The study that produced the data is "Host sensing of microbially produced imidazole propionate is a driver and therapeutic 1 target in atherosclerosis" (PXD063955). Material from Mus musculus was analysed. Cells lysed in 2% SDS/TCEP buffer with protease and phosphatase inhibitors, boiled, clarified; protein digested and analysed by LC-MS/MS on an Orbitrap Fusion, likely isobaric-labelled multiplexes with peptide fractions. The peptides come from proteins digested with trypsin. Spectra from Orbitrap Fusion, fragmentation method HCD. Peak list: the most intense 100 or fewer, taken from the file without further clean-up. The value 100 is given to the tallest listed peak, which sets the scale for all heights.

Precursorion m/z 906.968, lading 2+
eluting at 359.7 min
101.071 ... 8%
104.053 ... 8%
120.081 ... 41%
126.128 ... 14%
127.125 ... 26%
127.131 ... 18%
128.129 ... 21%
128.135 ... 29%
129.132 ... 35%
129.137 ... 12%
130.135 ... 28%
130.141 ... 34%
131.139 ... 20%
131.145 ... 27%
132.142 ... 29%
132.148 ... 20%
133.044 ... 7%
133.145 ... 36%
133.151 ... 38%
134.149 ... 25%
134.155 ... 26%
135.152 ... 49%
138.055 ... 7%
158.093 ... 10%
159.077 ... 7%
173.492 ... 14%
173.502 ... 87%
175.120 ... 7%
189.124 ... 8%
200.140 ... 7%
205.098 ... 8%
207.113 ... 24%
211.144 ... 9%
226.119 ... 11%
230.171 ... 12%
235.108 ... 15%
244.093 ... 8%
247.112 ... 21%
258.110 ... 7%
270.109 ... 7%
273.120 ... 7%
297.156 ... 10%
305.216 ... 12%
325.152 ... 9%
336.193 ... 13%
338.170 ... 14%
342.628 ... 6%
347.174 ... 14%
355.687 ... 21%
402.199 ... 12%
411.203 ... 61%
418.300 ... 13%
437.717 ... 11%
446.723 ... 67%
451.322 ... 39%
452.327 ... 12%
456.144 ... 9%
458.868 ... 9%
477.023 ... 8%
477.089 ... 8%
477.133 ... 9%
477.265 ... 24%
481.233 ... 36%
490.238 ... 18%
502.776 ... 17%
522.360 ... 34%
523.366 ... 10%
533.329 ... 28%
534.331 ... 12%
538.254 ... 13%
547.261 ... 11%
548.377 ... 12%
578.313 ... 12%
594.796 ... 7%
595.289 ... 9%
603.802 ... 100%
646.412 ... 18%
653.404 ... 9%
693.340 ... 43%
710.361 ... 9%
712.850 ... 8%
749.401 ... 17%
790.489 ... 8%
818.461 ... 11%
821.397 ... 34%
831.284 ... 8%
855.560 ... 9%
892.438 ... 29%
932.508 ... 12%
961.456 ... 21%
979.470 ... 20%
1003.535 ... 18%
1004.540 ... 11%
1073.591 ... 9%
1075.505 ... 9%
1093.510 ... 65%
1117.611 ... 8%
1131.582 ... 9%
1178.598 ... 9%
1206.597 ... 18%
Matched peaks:
101.071 immonium Q
120.081 immonium F
126.128 reporter ion
127.125 reporter ion
127.131 reporter ion
128.129 reporter ion
128.135 reporter ion
129.132 reporter ion
129.137 reporter ion
130.135 reporter ion
130.141 reporter ion
131.139 reporter ion
131.145 reporter ion
132.142 reporter ion
132.148 reporter ion
133.145 reporter ion
133.151 reporter ion
134.149 reporter ion
134.155 reporter ion
135.152 reporter ion
189.124 y2
273.120 int(ASN)
305.216 tag ion
336.193 y3
477.265 b2
578.313 b3
693.340 b4
821.397 b5
892.438 b6
961.456 b7-H2O
979.470 b7
1075.505 b8-H2O
1093.510 b8
1178.598 a9
1206.597 b9
Best hit: (+304.21)-GDTDQASNILASFGL - 0.99
Mods: a TMTpro tag on the N-terminus | Elemental formula: C72[13C]7H126N18[15N]2O28 | Calculated monoisotopic mass: 1811.9226 Da | Explained intensity: 44% | Bonds covered: 10 of 14 | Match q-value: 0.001 | Precursor neutral mass: 1811.921 Da | Cleavage: one end was not made by the enzyme